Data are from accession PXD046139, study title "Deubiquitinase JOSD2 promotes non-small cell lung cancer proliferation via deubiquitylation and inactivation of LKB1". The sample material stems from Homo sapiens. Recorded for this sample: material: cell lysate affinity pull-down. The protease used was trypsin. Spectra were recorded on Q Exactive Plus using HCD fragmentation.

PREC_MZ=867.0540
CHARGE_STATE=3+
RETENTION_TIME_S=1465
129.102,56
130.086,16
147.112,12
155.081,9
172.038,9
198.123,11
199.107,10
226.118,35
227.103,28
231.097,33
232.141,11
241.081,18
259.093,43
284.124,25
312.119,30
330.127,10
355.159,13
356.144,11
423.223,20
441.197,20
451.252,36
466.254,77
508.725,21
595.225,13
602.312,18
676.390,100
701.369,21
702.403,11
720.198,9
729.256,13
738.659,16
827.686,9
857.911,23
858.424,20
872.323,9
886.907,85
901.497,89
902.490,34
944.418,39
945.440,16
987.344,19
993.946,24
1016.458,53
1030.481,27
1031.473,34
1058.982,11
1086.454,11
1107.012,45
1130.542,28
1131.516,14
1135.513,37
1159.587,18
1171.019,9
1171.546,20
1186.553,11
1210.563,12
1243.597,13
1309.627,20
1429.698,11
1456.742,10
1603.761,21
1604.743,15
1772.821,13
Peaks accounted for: 232.141 is y2 +GR, 466.254 is y4 +PH, 676.390 is y6 +PL, 901.497 is y8 +PQ, 451.252 is y8++, 1159.587 is y10 +EE, 1772.821 is y15, 886.907 is y15++, 944.418 is y16++ +D, 993.946 is y17++ +V, 1107.012 is y19++ +PE, 1135.513 is y20++ +G, 1171.019 is y21++ +A, 259.093 is b2 +EE, 330.127 is b3 +A, 241.081 is b2-H2O, 312.119 is b3-H2O, 595.225 is b6-H2O, 231.097 is a2, 155.081 is int GP, 198.123 is int PQ-CO, 199.107 is int PE-CO, 226.118 is int PQ, 227.103 is int PE, 284.124 is int GPE, 355.159 is int EPQ, 356.144 is int PEE, 441.197 is int PEVD
Assignment: EEAGPEVDPEEEEEEPQPLPHGR
Assignment confidence: 0.99
Molecular formula: C109H163N29O45; Matched intensity: 57%; Backbone bonds with an ion: 11 of 22; Protein match: Lysine-specific demethylase 4B (KDM4B, O94953); Position in protein: 410-432; Measured neutral mass: 2598.140 Da